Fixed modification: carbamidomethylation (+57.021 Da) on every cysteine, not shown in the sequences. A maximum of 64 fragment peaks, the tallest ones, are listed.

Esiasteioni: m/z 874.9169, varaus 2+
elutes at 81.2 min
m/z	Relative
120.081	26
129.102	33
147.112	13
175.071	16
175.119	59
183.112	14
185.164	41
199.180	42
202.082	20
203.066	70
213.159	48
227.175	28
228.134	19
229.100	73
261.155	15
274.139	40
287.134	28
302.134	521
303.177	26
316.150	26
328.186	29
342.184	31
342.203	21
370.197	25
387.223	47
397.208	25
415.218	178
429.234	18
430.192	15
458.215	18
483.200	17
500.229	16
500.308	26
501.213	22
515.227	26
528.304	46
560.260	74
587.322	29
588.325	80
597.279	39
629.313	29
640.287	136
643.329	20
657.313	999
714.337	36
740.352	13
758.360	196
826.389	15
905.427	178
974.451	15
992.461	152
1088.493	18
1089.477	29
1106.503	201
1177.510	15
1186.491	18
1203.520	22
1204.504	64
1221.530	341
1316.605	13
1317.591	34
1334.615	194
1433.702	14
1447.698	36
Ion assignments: 175.12 y1 | 303.18 y2 | 560.26 y4 | 657.31 y5 | 758.36 y6 | 905.43 y7 | 992.46 y8 | 1106.50 y9 | 1221.53 y10 | 1334.62 y11 | 1447.70 y12 | 203.07 b2 | 302.13 b3 | 415.22 b4 | 528.30 b5 | 643.33 b6 | 640.29 y5-NH3 | 1088.49 y9-H2O | 1089.48 y9-NH3 | 1203.52 y10-H2O | 1204.50 y10-NH3 | 1316.61 y11-H2O | 1317.59 y11-NH3 | 397.21 b4-H2O | 740.35 b7-NH3 | 826.39 b8-H2O | 974.45 b9-NH3 | 175.07 a2 | 274.14 a3 | 387.22 a4 | 500.31 a5 | 185.16 int(VL-CO) | 199.18 int(LL-CO) | 202.08 int(NS) | 213.16 int(VL) | 227.18 int(LL) | 328.19 int(DVL) | 342.20 int(LLD) | 430.19 int(LDNS) | 483.20 int(PPCQ) | 120.08 imm F
Rank 1: SDVLLDNSFTPPCQR, 99%
Chemical formula: C74H117N21O26S | Mass error: -0.4 ppm | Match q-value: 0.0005 | Precursor neutral mass: 1747.819 Da | Order taken from the database: S1-D2, P12-C13

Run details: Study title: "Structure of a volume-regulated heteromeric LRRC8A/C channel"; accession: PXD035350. The study covers Homo sapiens and Mus musculus. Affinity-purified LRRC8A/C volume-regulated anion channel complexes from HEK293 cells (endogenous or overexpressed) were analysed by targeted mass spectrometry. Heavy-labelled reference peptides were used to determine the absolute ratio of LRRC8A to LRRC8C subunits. The proteins were cleaved with trypsin. What were the spectra measured on? Orbitrap Exploris 480.